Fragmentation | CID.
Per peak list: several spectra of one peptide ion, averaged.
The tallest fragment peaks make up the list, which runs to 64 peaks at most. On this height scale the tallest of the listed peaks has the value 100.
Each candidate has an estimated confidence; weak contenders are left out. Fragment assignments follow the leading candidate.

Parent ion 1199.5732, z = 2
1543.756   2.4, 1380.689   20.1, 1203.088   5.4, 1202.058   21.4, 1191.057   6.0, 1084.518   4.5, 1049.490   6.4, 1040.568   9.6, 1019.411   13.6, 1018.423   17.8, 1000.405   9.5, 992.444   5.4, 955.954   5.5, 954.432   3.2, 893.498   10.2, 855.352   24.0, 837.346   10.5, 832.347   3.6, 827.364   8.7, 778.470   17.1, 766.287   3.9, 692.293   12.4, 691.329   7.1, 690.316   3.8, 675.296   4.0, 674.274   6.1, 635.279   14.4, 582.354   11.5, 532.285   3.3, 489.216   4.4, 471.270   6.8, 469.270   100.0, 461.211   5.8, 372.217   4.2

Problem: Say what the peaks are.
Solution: {"y3 +PQK": 372.217, "y4 +P": 469.270, "y5 +L": 582.354, "y7 +PV": 778.470, "y8 +D": 893.498, "y9 +F": 1040.568, "y13": 1380.689, "y14 +Y": 1543.756, "y17^2+ +FGY": 955.954, "y19^2+ +AW": 1084.518, "b5": 635.279, "b6 +G": 692.293, "b7 +Y": 855.352, "b8 +Y": 1018.423, "b6-18": 674.274, "b7-18": 837.346, "b8-18": 1000.405, "a7": 827.364, "precursor-17^2+": 1191.057, "b8 isotope": 1019.411}

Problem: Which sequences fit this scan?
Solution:
#1 ETAWFGYYPDGAFDPVLPPQK (99%)

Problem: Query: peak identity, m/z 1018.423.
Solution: The peak at m/z 1018.423 is assigned to b8, which represents the first 8 residues (ETAWFGYY), charge 1+.

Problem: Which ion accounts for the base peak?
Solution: Peak at m/z 469.270, assigned y4: the last 4 residues (PPQK), charge 1+.

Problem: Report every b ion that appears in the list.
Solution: b5, b6, b7 and b8.